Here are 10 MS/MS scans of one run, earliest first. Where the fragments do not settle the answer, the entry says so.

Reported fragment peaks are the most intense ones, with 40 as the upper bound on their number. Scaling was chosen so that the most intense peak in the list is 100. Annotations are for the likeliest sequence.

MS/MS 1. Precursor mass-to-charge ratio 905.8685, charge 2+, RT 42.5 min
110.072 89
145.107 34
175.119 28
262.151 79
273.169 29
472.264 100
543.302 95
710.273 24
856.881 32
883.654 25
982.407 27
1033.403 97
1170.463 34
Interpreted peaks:
mz,ion
175.12,y1
262.15,y2
273.17,b1
472.26,b3
543.30,b4
1170.46,y10-98
856.88,parent-98(2+)
110.07,immonium H
First choice: (itraq4)-QAQAHGS(ph)EEEEESR
ID confidence: fair, 75%
Lower-ranked matches: (itraq4)-QAQAHGSEEEEES(ph)R (speculative, 15%)
Same sequence; the site is what is uncertain.
Observed mass: 1809.722 Da

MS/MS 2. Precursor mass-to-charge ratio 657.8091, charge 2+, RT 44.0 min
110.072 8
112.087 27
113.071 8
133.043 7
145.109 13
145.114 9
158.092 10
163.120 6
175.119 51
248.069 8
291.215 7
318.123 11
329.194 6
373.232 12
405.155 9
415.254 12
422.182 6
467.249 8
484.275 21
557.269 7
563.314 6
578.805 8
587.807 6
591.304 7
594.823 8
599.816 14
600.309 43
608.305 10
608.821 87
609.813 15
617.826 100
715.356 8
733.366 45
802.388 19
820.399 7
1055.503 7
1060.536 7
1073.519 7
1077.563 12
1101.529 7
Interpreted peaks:
mz,ion
175.12,y1
422.18,y3
733.37,y6
415.25,b2
158.09,y1-17
318.12,y2-17
405.16,y3-17
715.36,y6-18
802.39,y7-98
484.28,b3-98
608.82,parent-98(2+)
248.07,internal-SC(cam)
112.09,immonium R-17
133.04,immonium C(cam)
145.11,cleaved tag
First choice: (itraq4)-NRS(ph)PTLSC(cam)R
ID confidence: firm, 99%
Share of listed intensity explained: 50%
Observed mass: 1313.604 Da
Stretches of unproven order: N1-R2, P4-L6, S7-C8

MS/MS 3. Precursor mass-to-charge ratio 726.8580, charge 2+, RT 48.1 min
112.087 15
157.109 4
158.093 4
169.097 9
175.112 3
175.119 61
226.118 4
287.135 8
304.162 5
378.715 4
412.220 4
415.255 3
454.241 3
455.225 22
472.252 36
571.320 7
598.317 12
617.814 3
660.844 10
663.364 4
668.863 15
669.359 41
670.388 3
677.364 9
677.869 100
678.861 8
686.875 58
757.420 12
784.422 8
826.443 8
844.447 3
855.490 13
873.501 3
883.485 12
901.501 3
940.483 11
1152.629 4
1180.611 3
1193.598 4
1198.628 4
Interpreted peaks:
mz,ion
175.12,y1
304.16,y2
472.25,y4
571.32,y5
670.39,y6
757.42,y7
415.26,b2
157.11,y1-18
158.09,y1-17
287.14,y2-17
454.24,y4-18
455.23,y4-17
826.44,y8-98
940.48,y9-98
598.32,b4-98
784.42,b6-98
883.49,b7-98
1180.61,b10-98
677.87,parent-98(2+)
169.10,internal-PA
112.09,immonium R-17
First choice: (itraq4)-NRNS(ph)SVVPAER
ID confidence: firm, 98%
Share of listed intensity explained: 64%
Observed mass: 1451.701 Da
Stretches of unproven order: N1-R2, N3-S4, P8-A9

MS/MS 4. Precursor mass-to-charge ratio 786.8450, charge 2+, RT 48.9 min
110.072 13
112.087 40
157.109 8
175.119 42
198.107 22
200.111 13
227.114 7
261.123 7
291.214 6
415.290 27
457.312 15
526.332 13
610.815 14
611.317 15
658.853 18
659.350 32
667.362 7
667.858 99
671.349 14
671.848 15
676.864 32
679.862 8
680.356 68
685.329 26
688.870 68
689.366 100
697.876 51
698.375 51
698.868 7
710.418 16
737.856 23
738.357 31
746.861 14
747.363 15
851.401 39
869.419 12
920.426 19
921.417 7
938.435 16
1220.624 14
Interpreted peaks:
mz,ion
175.12,y1
685.33,y5
457.31,b2
157.11,y1-18
851.40,y7-98
526.33,b3-98
737.86,parent-98(2+)
112.09,immonium R-17
738.36,parent-98(2+)+i
First choice: (itraq4)-RRS(ph)PS(ph)PYYSR
ID confidence: fair, 75%
Lower-ranked matches: (itraq4)-RRS(ph)PSPYYS(ph)R (speculative, 10%); other (speculative, 15%)
Same sequence; the site is what is uncertain.
Observed mass: 1571.675 Da

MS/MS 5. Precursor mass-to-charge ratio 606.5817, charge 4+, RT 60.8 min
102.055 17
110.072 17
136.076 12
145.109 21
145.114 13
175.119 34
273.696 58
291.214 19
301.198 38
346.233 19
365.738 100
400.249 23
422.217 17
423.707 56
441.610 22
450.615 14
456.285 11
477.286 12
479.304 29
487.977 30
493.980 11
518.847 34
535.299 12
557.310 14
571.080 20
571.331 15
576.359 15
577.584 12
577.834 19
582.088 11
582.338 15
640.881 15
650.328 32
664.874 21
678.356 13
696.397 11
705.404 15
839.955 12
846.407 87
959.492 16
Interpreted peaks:
mz,ion
175.12,y1
365.74,y5(2+)
846.41,b6
423.71,b6(2+)
959.49,b7
664.87,b9(2+)
400.25,y6-98(2+)
582.09,parent-98(4+)
102.06,immonium E
145.11,cleaved tag
582.34,parent-98(4+)+i
First choice: (itraq4)-ERTEADLPK(itraq4)PTS(ph)PK(itraq4)VSR
ID confidence: good, 85%
Lower-ranked matches: other (speculative, 15%)
Share of listed intensity explained: 42%
Observed mass: 2422.298 Da
Stretches of unproven order: E1-D6, P8-K9, P10-S12, P13-S16

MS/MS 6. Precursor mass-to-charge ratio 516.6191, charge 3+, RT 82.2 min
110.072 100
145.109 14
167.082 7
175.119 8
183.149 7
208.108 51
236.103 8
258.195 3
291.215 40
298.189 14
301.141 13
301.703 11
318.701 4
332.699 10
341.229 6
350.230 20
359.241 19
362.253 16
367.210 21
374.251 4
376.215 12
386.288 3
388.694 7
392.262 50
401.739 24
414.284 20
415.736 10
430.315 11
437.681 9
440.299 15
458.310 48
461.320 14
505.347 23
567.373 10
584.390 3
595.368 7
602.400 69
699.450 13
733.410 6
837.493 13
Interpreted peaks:
mz,ion
291.22,y1
392.26,y2
505.35,y3
602.40,y4
301.70,y4(2+)
699.45,y5
350.23,y5(2+)
258.20,b1
359.24,b2
458.31,b3
595.37,b4
298.19,b4(2+)
374.25,y2-18
584.39,y4-18
341.23,b2-18
440.30,b3-18
332.70,b5-98(2+)
376.22,b6-98(2+)
430.32,a3
567.37,a4
110.07,immonium H
145.11,cleaved tag
First choice: (itraq4)-ITVHS(ph)SPPLTK(itraq4)
ID confidence: fair, 75%
Lower-ranked matches: (itraq4)-ITVHSS(ph)PPLTK(itraq4) (speculative, 20%)
Same sequence; the site is what is uncertain.
Observed mass: 1546.835 Da

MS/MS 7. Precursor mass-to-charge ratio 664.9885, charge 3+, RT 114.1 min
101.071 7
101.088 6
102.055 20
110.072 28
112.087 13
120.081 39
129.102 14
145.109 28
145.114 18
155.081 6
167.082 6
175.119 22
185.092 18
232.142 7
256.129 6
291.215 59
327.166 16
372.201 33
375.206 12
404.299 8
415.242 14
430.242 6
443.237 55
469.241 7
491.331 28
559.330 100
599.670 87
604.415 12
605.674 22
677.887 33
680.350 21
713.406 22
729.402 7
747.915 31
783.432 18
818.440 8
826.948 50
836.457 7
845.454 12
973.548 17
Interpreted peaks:
mz,ion
291.22,y1
404.30,y2
491.33,y3
604.42,y4
559.33,y8(2+)
232.14,b1
677.89,y11-98(2+)
713.41,y12-98(2+)
372.20,b3-98
443.24,b4-98
102.06,immonium E
112.09,immonium R-17
145.11,cleaved tag
First choice: (itraq4)-SAS(ph)APAS(ph)PREMISLK(itraq4)
ID confidence: firm, 98%
Share of listed intensity explained: 45%
Observed mass: 1991.944 Da
Stretches of unproven order: A2-S7, P8-M11

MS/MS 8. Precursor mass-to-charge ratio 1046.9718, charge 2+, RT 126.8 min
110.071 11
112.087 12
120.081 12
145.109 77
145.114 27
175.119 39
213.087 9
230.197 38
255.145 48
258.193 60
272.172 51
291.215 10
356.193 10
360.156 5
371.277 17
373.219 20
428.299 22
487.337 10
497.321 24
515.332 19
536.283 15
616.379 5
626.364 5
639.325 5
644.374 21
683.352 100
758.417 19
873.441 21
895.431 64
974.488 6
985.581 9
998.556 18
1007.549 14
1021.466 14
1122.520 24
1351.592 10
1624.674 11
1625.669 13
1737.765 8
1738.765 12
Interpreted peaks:
mz,ion
175.12,y1
272.17,y2
373.22,y3
536.28,y4
683.35,y5
895.43,y7
258.19,b1
371.28,b2
428.30,b3
515.33,b4
644.37,b5
758.42,b6
873.44,b7
974.49,b8
255.15,y2-17
356.19,y3-17
1021.47,y9-98
1122.52,y10-98
1351.59,y12-98
1624.67,y15-98
1737.77,y16-98
497.32,b4-18
626.36,b5-18
230.20,a1
487.34,a4
616.38,a5
213.09,internal-PD
360.16,internal-PDF
112.09,immonium R-17
120.08,immonium F
145.11,cleaved tag
1625.67,y15-98+i
1738.77,y16-98+i
First choice: (itraq4)-LLGSENDTGS(ph)PDFYTPR
ID confidence: firm, 99%
Share of listed intensity explained: 90%
Observed mass: 2091.929 Da
Stretches of unproven order: G9-S10, P11-D12

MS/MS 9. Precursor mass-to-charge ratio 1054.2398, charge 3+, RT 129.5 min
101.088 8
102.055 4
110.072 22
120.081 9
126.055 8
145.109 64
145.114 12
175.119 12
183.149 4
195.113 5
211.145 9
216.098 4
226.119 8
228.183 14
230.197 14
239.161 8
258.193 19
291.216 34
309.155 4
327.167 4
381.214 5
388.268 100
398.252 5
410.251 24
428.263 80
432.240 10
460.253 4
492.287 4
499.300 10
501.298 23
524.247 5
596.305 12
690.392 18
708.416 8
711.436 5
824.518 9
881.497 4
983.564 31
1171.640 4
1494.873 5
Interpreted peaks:
mz,ion
291.22,y1
388.27,y2
690.39,y5
983.56,y8
492.29,y8(2+)
1171.64,y10
1494.87,y13
258.19,b1
499.30,y3-17
428.26,b3-98
230.20,a1
183.15,internal-PL-28
195.11,internal-PP
211.15,internal-PL
216.10,internal-TN
226.12,internal-PQ
309.16,internal-PQT-18
327.17,internal-PQT
381.21,internal-PPVS
501.30,internal-PMK(itraq4)
596.31,internal-PPVSSQ
711.44,internal-PMK(itraq4)PL
824.52,internal-PMK(itraq4)PLI
145.11,cleaved tag
First choice: (itraq4)-IST(ph)PQTNTVPMK(itraq4)PLISTPPVSSQPK(itraq4)
ID confidence: fair, 65%
Lower-ranked matches: (itraq4)-IS(ph)TPQTNTVPMK(itraq4)PLISTPPVSSQPK(itraq4) (speculative, 15%); (itraq4)-ISTPQT(ph)NTVPMK(itraq4)PLISTPPVSSQPK(itraq4) (speculative, 5%); other (speculative, 15%)
Same sequence; the site is what is uncertain.
Observed mass: 3159.698 Da

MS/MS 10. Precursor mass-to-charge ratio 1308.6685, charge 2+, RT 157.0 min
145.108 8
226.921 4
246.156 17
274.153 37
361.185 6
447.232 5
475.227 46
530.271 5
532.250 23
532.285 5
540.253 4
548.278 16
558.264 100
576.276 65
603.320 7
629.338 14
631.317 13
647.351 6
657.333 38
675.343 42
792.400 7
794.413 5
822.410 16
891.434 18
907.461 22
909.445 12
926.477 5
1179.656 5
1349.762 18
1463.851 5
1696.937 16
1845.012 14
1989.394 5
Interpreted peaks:
mz,ion
274.15,b1
361.19,b2
475.23,b3
576.28,b4
675.34,b5
822.41,b6
909.45,b7
907.46,y9-98
1179.66,y10-98
1349.76,y12-98
558.26,b4-18
657.33,b5-18
891.43,b7-18
246.16,a1
447.23,a3
548.28,a4
647.35,a5
794.41,a6
145.11,cleaved tag
First choice: (itraq4)-ESNTVFSFLGLK(itraq4)PRPAS(ph)TAEP
ID confidence: tentative, 55%
Lower-ranked matches: (itraq4)-ESNTVFSFLGLK(itraq4)PRPAST(ph)AEP (tentative, 45%)
Same sequence; the site is what is uncertain.
Observed mass: 2615.322 Da

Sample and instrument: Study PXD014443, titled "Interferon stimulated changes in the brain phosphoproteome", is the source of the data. The biological source of the sample is Mus musculus. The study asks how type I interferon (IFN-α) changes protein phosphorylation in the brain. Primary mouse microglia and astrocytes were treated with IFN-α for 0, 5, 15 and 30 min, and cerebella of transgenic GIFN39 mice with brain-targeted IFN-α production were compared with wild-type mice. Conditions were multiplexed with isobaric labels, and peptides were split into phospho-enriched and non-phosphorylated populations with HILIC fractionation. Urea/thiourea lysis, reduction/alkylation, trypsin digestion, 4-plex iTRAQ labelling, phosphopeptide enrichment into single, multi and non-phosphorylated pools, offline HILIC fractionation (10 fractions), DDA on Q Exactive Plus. Conditions of this sample: material: primary astrocytes; extract: singly phosphorylated peptides; fraction: 2. The protease used was trypsin.